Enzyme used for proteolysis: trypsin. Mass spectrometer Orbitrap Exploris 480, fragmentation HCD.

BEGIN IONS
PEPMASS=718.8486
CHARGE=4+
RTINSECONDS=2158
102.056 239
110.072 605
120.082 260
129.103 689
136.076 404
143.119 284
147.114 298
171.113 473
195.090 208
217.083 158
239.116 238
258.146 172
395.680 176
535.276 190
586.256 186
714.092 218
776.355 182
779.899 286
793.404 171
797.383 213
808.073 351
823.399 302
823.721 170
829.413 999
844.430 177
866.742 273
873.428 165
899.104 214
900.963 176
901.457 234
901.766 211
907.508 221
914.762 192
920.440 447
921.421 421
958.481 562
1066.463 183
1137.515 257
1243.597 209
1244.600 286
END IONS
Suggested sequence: IGSEPDNGVNKLFNHLAHEVDEYM(ox)K (confidence 90%)
Modifications: oxidation on M24 | Chemical formula: C125H190N34O42S | Theoretical neutral mass: 2871.3498 Da | Precursor mass error: +5.4 ppm | Explained intensity: 49% | Protein: Uncharacterized protein (C3Y92_08715, A0A4V0YQS3) | Neutral mass: 2871.365 Da | Residues the ladder does not order: P5-L16, H18-D21, E22-M24
Peaks accounted for: 147.114 [y1 +K], 586.256 [y4 +EYM(ox)], 1066.463 [y8], 1137.515 [y9 +A], 1243.597 [y21 2+], 829.413 [y21 3+], 920.440 [y24 3+ +GSE], 171.113 [b2 +IG], 258.146 [b3 +S], 129.103 [y1-H2O], 143.119 [a2], 102.056 [imm. E], 110.072 [imm. H], 120.082 [imm. F], 136.076 [imm. Y]